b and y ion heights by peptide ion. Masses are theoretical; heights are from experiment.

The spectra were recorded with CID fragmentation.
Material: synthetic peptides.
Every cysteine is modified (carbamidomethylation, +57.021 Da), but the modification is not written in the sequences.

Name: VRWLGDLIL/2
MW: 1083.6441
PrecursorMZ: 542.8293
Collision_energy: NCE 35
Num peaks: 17
245.186 41 y2
256.177 9 b2
358.270 11 y3
420.740 116 b7++
442.256 23 b3
473.297 4 y4
477.282 999 b8++
493.295 10 y8++
530.318 23 y5
555.340 35 b4
612.362 7 b5
643.403 9 y6
727.389 43 b6
829.482 21 y7
840.473 281 b7
953.557 142 b8
985.583 1 y8

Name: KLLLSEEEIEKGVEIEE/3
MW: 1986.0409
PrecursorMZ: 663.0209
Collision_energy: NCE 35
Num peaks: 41
242.186 4 b2
277.103 38 y2
278.197 7 b5++
355.270 3 b3
390.187 34 y3
402.211 4 y7++
407.239 2 b7++
466.732 7 y8++
468.354 8 b4
471.761 7 b8++
519.230 68 y4
523.274 10 y9++
528.303 19 b9++
555.386 4 b5
587.796 5 y10++
592.824 17 b10++
618.298 10 y5
656.872 3 b11++
675.320 14 y6
684.429 5 b6
685.382 15 b12++
716.838 3 y12++
734.917 159 b13++
760.354 5 y13++
799.438 322 b14++
803.415 16 y7
813.472 30 b7
816.896 2 y14++
855.980 710 b15++
873.438 6 y15++
920.501 999 b16++
929.980 22 y16++
932.457 12 y8
942.514 14 b8
1045.541 2 y9
1055.598 14 b9
1174.584 1 y10
1184.641 21 b10
1312.736 1 b11
1468.826 1 b13
1597.868 1 b14

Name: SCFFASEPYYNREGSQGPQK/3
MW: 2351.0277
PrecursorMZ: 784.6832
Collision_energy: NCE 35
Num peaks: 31
248.070 97 b2
275.171 2 y2
351.182 1 y7++
372.224 1 y3
395.138 145 b3
429.246 10 y4
493.754 8 y9++
542.207 96 b4
550.776 13 y10++
557.304 7 y5
613.244 127 b5
632.307 21 y11++
700.276 43 b6
701.358 32 y7
713.839 14 y12++
762.365 592 y13++
826.346 10 b13++
826.887 284 y14++
829.319 79 b7
830.400 36 y8
870.403 770 y15++
898.373 19 b15++
926.371 5 b8
962.402 10 b16++
979.456 999 y17++
990.913 9 b17++
1089.435 9 b9
1100.544 4 y10
1103.468 22 b19++
1133.005 4 y19++
1366.541 3 b11

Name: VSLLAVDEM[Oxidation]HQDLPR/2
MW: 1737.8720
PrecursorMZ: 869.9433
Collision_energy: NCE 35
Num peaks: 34
272.172 220 y2
300.192 50 b3
385.256 630 y3
413.276 35 b4
484.313 176 b5
500.283 192 y4
521.243 30 y8++
556.276 5 b10++
578.756 58 y9++
583.381 109 b6
628.290 574 y10++
628.341 574 y5
663.809 294 y11++
698.408 137 b7
720.351 323 y12++
734.361 45 b13++
765.400 441 y6
776.893 937 y13++
782.887 7 b14++
820.409 181 y14++
827.451 250 b8
912.436 243 y7
974.486 44 b9
1041.478 580 y8
1111.545 211 b10
1156.505 999 y9
1239.604 194 b11
1255.574 551 y10
1326.611 424 y11
1354.631 540 b12
1439.695 65 y12
1467.715 467 b13
1552.779 183 y13
1564.768 34 b14